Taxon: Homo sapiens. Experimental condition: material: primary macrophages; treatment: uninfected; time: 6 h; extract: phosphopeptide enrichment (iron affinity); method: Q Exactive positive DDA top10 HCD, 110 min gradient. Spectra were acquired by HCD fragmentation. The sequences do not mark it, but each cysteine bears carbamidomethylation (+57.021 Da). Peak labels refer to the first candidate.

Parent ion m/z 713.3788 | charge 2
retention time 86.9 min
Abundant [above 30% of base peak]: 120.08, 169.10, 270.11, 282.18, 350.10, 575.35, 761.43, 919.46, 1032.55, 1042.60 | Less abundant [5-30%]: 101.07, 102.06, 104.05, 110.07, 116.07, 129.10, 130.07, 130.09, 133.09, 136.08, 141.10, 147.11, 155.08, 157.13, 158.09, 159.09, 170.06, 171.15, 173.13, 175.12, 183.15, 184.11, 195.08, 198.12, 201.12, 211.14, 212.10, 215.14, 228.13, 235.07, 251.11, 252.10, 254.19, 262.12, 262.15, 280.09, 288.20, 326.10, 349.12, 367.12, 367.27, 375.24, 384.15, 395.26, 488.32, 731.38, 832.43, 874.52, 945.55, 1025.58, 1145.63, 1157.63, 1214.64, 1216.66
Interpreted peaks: [(1042.60, "y9"), (282.18, "internal PAL"), (270.11, "internal PGD"), (761.43, "y6"), (575.35, "y5"), (175.12, "y1"), (874.52, "y7"), (212.10, "b2"), (195.08, "b2-NH3"), (367.12, "b4-NH3"), (945.55, "y8"), (384.15, "b4"), (159.09, "immonium W"), (252.10, "b3-NH3"), (184.11, "a2"), (262.15, "y2"), (1157.63, "y10"), (488.32, "y4"), (158.09, "y1-NH3"), (251.11, "b3-H2O"), (375.24, "y3"), (1025.58, "y9-NH3")]
What it could be: {"NPGDPALWSLLSR": "very high, 99%"}
Modifications: none
Chemical formula: C64H100N18O19
Intensity explained: 47%
Source protein: Superkiller complex protein 3 (SKIC3, Q6PGP7)
Residues: 1189-1201
Organism: Homo sapiens
Residues the ladder does not order: N1-P2